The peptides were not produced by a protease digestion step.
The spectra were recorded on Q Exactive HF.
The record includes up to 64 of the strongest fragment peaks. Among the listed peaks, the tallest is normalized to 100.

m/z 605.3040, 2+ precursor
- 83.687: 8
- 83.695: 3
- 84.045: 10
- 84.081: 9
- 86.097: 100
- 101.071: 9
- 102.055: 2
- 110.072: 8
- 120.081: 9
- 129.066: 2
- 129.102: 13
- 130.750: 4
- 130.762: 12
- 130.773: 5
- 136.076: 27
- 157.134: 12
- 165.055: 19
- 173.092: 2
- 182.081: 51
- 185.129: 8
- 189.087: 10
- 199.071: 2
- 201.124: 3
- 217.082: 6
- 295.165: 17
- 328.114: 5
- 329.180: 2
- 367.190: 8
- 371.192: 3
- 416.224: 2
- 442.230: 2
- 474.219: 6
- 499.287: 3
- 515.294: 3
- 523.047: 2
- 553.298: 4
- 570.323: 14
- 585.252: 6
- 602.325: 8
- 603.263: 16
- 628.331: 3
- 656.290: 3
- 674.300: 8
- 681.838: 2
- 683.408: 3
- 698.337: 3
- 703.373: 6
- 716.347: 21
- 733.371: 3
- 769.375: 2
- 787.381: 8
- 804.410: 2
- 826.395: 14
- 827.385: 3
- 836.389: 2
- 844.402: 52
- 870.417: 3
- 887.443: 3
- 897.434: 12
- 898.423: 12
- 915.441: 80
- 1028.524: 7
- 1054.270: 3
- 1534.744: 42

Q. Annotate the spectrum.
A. 84.045 imm. E-H2O, 84.081 imm. K-NH3, 86.097 imm. L/I, 101.071 imm. Q, 102.055 imm. E, 136.076 imm. Y, 157.134 internal AL-CO, 182.081 y1, 185.129 internal AL, 189.087 a2, 199.071 b2-H2O, 217.082 b2, 295.165 y2, 328.114 b3-H2O, 371.192 internal ELQ, 442.230 internal ELQA, 474.219 b4, 499.287 internal KELQ, 585.252 b5-H2O, 603.263 b5, 698.337 b6-H2O, 716.347 b6, 826.395 b7-H2O, 827.385 b7-NH3, 844.402 b7, 887.443 a8, 897.434 b8-H2O, 898.423 b8-NH3, 915.441 b8, 1028.524 b9

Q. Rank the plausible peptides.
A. DTEKELQALY (prob. 0.99)

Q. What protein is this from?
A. Eukaryotic translation initiation factor 4 gamma 3 (EIF4G3, O43432), residues 1503 to 1512.

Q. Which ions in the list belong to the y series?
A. y1 and y2.

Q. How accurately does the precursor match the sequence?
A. By calculation the m/z is 605.3035, which means an error of +0.8 ppm.

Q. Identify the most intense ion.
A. The signal at m/z 86.097 is annotated imm. L/I: the immonium ion of leucine or isoleucine.